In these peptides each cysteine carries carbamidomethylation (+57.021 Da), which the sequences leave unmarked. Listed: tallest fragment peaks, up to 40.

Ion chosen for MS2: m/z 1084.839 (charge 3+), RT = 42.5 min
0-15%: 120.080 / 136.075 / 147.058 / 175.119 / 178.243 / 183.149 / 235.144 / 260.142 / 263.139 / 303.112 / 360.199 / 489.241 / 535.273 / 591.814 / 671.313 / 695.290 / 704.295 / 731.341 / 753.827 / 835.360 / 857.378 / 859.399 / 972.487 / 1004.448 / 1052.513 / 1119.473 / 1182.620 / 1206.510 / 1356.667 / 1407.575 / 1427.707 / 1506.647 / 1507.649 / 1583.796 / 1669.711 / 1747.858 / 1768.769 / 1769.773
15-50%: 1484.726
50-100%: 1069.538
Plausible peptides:
1. AVFSHEGEFDSNNVYVGAM(+15.99)IPLQNQEGQR	90%
PTMs: oxidation on M19
Formula: C140H210N40O48S
Matched intensity: 64%
Bonds covered: 13 of 28
Source protein: peptidylprolyl isomerase (CUB97_02760, A0A2M8M7U2)
Location: 85-113
Taxon: Prevotella intermedia
Neutral mass: 3251.495 Da
Fragment ions: 175.119 y1, 360.199 y3, 489.241 y4, 731.341 y6, 859.399 y7, 972.487 y8, 1069.538 y9, 535.273 y9^2+, 1182.620 y10, 591.814 y10^2+, 671.313 b6, 857.378 b8, 1004.448 b9, 1119.473 b10, 1206.510 b11, 1052.513 y9-NH3, 235.144 internal-VY-CO, 263.139 internal-VY, 120.080 F immonium, 136.075 Y immonium

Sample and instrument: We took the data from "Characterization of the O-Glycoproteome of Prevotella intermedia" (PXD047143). Species: Prevotella intermedia ATCC 25611 = DSM 20706. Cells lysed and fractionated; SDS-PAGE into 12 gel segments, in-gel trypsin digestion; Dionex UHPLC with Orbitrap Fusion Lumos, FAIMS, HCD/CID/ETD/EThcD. Experimental condition: strain: ATCC 25611. The proteins were cleaved with trypsin. Fragmentation by HCD; spectra measured on Orbitrap Fusion Lumos.